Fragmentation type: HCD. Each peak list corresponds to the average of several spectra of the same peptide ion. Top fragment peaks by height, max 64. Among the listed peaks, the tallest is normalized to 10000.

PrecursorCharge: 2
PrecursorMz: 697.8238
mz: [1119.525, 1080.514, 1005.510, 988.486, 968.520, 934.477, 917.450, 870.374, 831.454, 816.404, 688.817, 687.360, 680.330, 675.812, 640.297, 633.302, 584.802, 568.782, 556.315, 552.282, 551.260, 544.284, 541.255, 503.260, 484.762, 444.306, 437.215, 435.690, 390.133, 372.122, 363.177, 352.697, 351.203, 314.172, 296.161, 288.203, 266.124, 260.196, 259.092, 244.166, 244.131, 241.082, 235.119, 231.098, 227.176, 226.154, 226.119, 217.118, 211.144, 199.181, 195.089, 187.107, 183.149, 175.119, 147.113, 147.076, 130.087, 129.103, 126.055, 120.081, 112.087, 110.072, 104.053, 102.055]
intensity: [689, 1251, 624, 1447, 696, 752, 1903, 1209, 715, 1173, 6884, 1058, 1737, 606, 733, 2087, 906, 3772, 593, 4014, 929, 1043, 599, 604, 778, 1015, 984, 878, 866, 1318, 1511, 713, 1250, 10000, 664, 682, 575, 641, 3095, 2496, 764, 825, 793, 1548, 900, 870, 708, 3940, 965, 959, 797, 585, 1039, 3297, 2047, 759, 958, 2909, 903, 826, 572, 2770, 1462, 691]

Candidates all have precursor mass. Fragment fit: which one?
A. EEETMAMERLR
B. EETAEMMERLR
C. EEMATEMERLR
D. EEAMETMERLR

Answer C: EEMATEMERLR. Matching the b and y ions to the spectrum gives 7 for A, 7 for B, 11 for C and 8 for D.

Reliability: near certain
Fragment assignments:
102.06	a1
104.05	M immonium
112.09	R-NH3 immonium
175.12	y1
231.10	a2
241.08	b2-H2O
259.09	b2
288.20	y2
352.70	y5^2
372.12	b3-H2O
390.13	b3
444.31	y3
503.26	y8^2
556.32	y4-NH3
568.78	y9^2
633.30	y10^2
687.36	y5-NH3
688.82	p-H2O^2
816.40	y6-NH3
917.45	y7-NH3
934.48	y7
988.49	y8-NH3
1005.51	y8
1119.53	y9-NH3